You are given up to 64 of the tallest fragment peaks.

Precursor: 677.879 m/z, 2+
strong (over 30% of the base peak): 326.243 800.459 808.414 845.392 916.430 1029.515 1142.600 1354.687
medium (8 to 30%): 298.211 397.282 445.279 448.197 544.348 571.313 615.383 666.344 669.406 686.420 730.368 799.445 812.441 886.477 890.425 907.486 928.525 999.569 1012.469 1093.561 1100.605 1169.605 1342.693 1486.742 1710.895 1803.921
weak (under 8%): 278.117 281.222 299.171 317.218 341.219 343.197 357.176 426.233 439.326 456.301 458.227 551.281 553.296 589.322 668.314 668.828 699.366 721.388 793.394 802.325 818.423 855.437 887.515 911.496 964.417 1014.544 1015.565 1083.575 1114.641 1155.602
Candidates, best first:
  QVLQTELDRPR (confidence 90%)
Elemental formula: C57H99N19O19
Explained intensity: 5%
Backbone bonds with an ion: 5 of 10
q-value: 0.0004
Stretches of unproven order: Q1-L3, T5-E6, D8-R9, P10-R11
Fragment matches:
341.219,b3
553.296,b5-NH3
699.366,b6
812.441,b7
886.477,y7
1014.544,y8
1083.575,b9

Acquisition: In terms of species, the sample is from Mus musculus. The study asks how deficiency of insulin-degrading enzyme (IDE) affects protein homeostasis and the unfolded protein response in pancreatic beta cells. Islets from three IDE knockout and three wild-type non-obese diabetic (NOD) mice were compared by label-free proteomics, each sample injected three times. Recorded for this sample: strain: NOD; material: pancreatic islets. Proteolysis: trypsin. Data were collected on timsTOF. Multiply charged fragments may be listed at their singly charged m/z, since the data were charge-deconvoluted.